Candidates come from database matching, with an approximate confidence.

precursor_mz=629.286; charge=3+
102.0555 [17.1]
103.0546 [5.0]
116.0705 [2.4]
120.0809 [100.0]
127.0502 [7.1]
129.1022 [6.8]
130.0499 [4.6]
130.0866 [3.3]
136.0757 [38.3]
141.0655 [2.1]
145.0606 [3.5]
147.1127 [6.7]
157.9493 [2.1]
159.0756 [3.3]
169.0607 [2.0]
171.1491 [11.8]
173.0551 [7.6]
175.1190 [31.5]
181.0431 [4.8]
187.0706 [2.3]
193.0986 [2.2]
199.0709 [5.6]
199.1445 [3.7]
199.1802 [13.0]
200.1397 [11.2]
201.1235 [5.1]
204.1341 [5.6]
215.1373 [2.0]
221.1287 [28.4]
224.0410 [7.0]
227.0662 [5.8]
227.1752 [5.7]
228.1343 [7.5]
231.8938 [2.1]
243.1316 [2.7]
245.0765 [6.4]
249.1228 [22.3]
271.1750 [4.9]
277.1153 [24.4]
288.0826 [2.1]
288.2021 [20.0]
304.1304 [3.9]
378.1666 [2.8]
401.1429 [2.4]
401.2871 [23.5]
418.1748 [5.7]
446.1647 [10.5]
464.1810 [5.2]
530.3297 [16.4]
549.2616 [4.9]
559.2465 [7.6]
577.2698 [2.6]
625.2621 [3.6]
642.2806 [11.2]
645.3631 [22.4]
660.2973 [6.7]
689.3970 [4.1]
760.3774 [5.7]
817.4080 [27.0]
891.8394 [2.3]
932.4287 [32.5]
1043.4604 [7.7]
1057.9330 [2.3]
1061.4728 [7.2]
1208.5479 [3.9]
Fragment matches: y1 +R (175.1190) | y2 +L (288.2021) | y3 +I (401.2871) | y4 +E (530.3297) | y5 +D (645.3631) | y6 +D (760.3774) | y7 +G (817.4080) | y8 +D (932.4287) | y9 +E (1061.4728) | y10 +F (1208.5479) | b2 +EG (187.0706) | b4 +YN (464.1810) | b5 +I (577.2698) | y2-17 (271.1750) | y9-18 (1043.4604) | b2-18 (169.0607) | b4-18 (446.1647) | b5-18 (559.2465) | b6-18 (660.2973) | a1 (102.0555) | a2 (159.0756) | internal-DG-28 (145.0606) | internal-DG (173.0551) | internal-IL-28 (199.1802) | internal-NI-28 (200.1397) | internal-IT (215.1373) | internal-TF-28 (221.1287) | internal-ED-18 (227.0662) | internal-IL (227.1752) | internal-NI (228.1343) | internal-EI (243.1316) | internal-ED (245.0765) | internal-TF (249.1228) | internal-DGD (288.0826) | internal-TFE (378.1666) | F immonium (120.0809) | Y immonium (136.0757)
Interpretation: EGYNITFEDGDDEILR
Reliability: very high, 99%
Chemical formula: C81H120N20O32
Monoisotopic mass: 1884.8378 Da
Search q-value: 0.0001
Source protein: Aryl-phospho-beta-D-glucosidase BglA (bglA, P42973)
Organism: Bacillus subtilis
Order not fixed by the main ion series: E1-G2, Y3-N4

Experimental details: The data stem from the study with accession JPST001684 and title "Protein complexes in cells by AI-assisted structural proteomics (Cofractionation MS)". The sample analysed here came from Bacillus subtilis subsp. subtilis str. 168. Recorded for this sample: strain: 168. The peptides come from proteins digested with trypsin. Mass spectrometer: Q Exactive.